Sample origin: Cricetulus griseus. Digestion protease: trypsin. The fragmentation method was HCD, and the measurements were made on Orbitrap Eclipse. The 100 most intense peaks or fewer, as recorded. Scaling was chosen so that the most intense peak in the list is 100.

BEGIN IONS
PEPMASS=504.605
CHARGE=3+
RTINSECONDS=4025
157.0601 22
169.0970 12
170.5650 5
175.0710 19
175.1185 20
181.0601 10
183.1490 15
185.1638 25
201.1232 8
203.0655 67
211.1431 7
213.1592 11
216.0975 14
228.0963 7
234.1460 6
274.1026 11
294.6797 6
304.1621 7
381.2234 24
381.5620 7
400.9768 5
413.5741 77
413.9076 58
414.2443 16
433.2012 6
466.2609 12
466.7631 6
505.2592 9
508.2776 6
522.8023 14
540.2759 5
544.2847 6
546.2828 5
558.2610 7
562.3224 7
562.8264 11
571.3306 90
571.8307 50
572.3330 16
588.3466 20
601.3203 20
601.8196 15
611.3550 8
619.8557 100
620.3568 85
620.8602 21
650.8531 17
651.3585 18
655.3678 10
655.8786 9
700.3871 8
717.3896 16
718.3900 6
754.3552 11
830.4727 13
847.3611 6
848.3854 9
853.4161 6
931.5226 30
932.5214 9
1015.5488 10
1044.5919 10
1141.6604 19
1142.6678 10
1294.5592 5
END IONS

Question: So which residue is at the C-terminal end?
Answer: Arginine, symbol R.

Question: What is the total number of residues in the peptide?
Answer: It has 14 residues.

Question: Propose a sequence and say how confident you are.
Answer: {"SDAPPLTLEGIKDR": "99%"}

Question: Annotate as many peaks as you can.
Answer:
AP internal: 169.0970
a2: 175.0710
y1: 175.1185
PL-CO internal: 183.1490
b2: 203.0655
PL internal: 211.1431
b3: 274.1026
y5(2+): 294.6797
y11(3+): 413.5741
y11(3+) M+1: 413.9076
y11(3+) M+2: 414.2443
y8(2+): 466.2609
y8(2+) M+1: 466.7631
y9(2+): 522.8023
y10-H2O(2+): 562.3224
y10-NH3(2+): 562.8264
y10(2+): 571.3306
y10(2+) M+1: 571.8307
y10(2+) M+2: 572.3330
y5: 588.3466
y11-NH3(2+): 611.3550
y11(2+): 619.8557
y11(2+) M+1: 620.3568
y11(2+) M+2: 620.8602
y12(2+): 655.3678
y6: 717.3896
y6 M+1: 718.3900
y7: 830.4727
y8: 931.5226
y8 M+1: 932.5214
y9: 1044.5919
y10: 1141.6604
y10 M+1: 1142.6678